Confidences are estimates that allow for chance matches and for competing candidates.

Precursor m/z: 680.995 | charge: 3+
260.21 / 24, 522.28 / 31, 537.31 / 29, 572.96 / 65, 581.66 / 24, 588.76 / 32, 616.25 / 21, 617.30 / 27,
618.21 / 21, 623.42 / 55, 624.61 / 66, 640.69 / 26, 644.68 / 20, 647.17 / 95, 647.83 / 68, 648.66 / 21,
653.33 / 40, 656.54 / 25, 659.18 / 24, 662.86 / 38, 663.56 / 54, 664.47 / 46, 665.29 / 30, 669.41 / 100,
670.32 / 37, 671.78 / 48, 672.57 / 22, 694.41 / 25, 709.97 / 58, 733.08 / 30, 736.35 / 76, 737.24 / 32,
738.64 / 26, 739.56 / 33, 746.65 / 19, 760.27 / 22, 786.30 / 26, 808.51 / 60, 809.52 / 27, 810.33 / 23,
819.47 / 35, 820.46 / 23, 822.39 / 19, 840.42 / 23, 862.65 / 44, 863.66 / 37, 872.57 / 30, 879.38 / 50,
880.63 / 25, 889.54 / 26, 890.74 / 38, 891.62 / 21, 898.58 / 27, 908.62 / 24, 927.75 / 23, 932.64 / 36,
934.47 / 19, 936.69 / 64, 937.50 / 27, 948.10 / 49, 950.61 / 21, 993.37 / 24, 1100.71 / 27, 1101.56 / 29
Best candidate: AGAVSETTATDSAANATFEVK (probable, 90%)
Calculated mass: 2039.9647 Da
Share of listed intensity explained: 27%
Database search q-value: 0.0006
Precursor neutral mass: 2039.963 Da
Order taken from the database: A1-T7, A9-T10, D11-S12, F18-E19
Marked peaks: y4 (522.28); b12-H2O++ (537.31); b13-H2O++ (572.96); b7 (616.25); b14++ (617.30); y5 (623.42); y13++ (662.86); y6 (694.41); b16++ (709.97); y7 (808.51); y7 M+1 (809.52); y8 (879.38); b10 (889.54); b19++ (898.58); b20++ (948.10); y9 (950.61)

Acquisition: The specimen is from Clostridioides difficile 050-P50-2011. Sample conditions: material: cells (cytoplasmic proteome); genotype: wild type; treatment: low iron; dose: 0.2 µM iron; time: exponential growth phase; medium: Clostridium difficile minimal medium (CDMM). Enzyme: trypsin. The fragmentation method was CID, and the measurements were made on LTQ Orbitrap Elite. MS2 resolution: low (0.5 m/z tolerance).